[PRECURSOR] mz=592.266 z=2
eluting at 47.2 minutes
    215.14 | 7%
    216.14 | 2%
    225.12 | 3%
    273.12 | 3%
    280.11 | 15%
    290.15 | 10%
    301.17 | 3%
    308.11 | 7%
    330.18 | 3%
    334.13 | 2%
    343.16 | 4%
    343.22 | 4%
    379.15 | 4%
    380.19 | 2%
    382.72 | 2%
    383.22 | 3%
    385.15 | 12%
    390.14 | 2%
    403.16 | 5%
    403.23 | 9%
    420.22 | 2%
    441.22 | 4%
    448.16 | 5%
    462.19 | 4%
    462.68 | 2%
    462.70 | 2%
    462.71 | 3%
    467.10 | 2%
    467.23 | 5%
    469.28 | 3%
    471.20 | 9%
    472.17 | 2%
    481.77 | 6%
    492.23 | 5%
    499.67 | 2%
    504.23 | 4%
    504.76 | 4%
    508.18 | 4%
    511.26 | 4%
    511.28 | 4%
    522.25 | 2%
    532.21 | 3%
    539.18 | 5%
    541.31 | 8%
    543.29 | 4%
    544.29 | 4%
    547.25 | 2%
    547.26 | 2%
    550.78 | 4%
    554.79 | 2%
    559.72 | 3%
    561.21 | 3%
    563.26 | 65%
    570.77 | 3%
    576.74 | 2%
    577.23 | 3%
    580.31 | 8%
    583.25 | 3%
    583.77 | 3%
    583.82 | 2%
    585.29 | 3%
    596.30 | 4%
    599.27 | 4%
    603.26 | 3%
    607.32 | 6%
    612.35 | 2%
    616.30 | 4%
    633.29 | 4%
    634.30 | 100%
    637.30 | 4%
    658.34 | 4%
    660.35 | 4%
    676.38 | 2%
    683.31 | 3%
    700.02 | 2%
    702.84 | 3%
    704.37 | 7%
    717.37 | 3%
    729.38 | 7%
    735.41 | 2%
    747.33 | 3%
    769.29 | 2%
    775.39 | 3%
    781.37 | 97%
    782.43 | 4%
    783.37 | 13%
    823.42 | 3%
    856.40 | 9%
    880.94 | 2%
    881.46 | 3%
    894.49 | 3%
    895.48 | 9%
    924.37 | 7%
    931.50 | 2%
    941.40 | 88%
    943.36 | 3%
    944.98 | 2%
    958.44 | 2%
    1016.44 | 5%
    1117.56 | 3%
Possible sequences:
1. EIC[+57.0215]FAC[+57.0215]IDR [99%]
Bonds covered: 6 of 8
Order not shown by the fragments: E1-I2, D8-R9
Peak annotations:
- y5, 634.30
- y6, 781.37
- y7, 941.40
- y4, 563.26
- internal-C[+57.0215]F-CO, 280.11
- b3-H2O, 385.15
- y2, 290.15
- y3, 403.23
- y7^2+, 471.20
- internal-C[+57.0215]F, 308.11
- a2, 215.14
- y7-NH3, 924.37
- internal-IC[+57.0215]FA, 492.23
- b3, 403.16
- internal-C[+57.0215]FAC[+57.0215], 539.18
- b5-H2O, 603.26
- y2-NH3, 273.12
- b2-H2O, 225.12

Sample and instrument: In terms of species, the sample is from Adineta vaga. Experimental condition: material: whole animal soluble protein extract. Proteins were subjected to digestion with trypsin. Measured on timsTOF Pro.